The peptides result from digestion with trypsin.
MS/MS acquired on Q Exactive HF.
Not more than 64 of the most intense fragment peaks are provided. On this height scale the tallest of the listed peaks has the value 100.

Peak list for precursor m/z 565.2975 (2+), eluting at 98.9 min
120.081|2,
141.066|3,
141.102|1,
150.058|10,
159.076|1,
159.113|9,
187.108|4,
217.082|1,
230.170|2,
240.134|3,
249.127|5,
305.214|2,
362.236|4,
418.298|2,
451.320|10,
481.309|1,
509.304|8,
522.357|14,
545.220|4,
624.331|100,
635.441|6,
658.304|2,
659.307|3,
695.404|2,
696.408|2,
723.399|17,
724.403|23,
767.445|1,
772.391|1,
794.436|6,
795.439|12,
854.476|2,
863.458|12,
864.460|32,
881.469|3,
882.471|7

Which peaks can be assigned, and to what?
y1 +M 150.06; y2 +V 249.13; b1 +[TMTpro]-G 362.24; b2 +F 509.30; b3 +D 624.33; b4 +V 723.40; b5 +A 794.44; b6 +S 881.47; b6-H2O 863.46; a2 481.31; a4 695.40; int. AS-H2O 141.07; int. AS 159.08; int. SV-CO 159.11; int. SV 187.11; immonium F 120.08; whole tag 305.21

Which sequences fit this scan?
[TMTpro]-GFDVASVM (confidence 0.99)

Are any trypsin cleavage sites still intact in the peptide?
No.

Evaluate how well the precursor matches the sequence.
A theoretical m/z of 565.2978 puts the error at -0.5 ppm.

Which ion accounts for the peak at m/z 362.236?
The signal at m/z 362.236 is annotated b1: the first residue (G), charge 1+.